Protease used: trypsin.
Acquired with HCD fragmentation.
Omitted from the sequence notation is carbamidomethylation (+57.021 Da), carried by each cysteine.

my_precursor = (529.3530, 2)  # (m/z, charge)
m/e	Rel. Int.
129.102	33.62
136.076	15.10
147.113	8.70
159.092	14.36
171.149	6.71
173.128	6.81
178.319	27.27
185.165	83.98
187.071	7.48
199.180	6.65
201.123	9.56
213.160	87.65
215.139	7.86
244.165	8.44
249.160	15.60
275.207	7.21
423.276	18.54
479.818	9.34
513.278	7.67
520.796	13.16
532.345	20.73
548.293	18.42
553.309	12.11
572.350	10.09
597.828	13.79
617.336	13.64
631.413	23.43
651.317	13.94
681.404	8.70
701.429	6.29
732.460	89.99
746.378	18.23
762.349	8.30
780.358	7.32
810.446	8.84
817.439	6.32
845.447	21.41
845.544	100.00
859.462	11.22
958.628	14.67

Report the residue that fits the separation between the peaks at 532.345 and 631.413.
Difference 99.068, in line with valine (V) (residue mass 99.068).

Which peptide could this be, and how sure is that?
VLITVSAVKK [firm, 99%]

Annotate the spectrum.
y1 = 147.113, y2 = 275.207, y5 = 532.345, y6 = 631.413, y7 = 732.460, y8 = 845.544, y8^2 = 423.276, y9 = 958.628, y9^2 = 479.818, b2 = 213.160, y1-H2O = 129.102, a2 = 185.165, int. TV-CO = 173.128, int. TV = 201.123, int. IT = 215.139

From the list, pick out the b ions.
b2.

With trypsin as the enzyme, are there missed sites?
It contains 1, located after K9.